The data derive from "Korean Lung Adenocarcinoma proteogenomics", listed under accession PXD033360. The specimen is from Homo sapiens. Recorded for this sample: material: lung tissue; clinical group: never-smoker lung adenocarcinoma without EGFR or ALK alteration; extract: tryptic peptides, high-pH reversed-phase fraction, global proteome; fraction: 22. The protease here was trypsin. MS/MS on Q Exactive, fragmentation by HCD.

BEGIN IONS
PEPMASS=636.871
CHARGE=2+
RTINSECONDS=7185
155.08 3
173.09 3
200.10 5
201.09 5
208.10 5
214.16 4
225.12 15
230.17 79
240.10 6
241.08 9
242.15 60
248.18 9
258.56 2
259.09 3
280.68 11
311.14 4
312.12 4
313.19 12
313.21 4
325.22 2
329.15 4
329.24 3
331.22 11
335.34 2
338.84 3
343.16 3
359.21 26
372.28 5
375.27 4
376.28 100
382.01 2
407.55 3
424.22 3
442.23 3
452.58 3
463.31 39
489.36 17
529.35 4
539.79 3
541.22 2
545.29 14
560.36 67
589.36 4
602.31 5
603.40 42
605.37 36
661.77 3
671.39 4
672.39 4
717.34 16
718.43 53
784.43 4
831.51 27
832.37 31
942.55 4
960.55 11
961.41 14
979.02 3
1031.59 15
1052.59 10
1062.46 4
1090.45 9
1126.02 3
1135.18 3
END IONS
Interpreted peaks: 376.28 y1+ +K[TMT6plex]; 489.36 y2+ +I; 603.40 y3+ +N; 718.43 y4+ +D; 831.51 y5+ +I; 960.55 y6+ +E; 1031.59 y7+ +A; 242.15 b2+ +LQ; 313.19 b3+ +A; 442.23 b4+ +E; 942.55 y6-H2O+; 225.12 b2-NH3+; 424.22 b4-H2O+; 214.16 a2+; 173.09 AE-CO internal; 200.10 QA internal; 201.09 AE internal; 311.14 QAE-H2O internal; 329.15 QAE internal; 343.16 IDN internal; 230.17 tag ion
Assignment: LQAEIDNIK[TMT6plex]
Assignment confidence: confident, 99%
Elemental formula: C53[13C]4H98N13[15N]O18
Bond coverage: 7 of 8
Source protein: Keratin, type II cytoskeletal 7 (KRT7, P08729)
Position in protein: 318-326
Observed mass: 1271.727 Da
Order not fixed by the main ion series: L1-Q2